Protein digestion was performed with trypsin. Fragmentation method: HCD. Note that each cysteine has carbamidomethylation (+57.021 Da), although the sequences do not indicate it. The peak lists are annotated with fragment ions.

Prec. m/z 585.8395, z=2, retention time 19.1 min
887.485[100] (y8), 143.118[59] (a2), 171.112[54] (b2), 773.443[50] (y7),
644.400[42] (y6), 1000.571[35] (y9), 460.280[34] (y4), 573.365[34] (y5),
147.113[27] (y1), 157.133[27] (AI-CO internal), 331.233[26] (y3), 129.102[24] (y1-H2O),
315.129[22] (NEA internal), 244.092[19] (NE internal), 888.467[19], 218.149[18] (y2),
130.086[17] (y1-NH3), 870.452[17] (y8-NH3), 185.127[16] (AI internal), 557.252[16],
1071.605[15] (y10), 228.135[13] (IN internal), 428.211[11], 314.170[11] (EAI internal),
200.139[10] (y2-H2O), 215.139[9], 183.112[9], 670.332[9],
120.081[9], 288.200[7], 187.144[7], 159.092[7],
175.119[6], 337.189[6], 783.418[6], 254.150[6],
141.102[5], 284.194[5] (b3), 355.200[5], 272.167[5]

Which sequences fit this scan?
{"VAINEAIELAK": "99%"}

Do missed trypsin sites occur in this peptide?
None.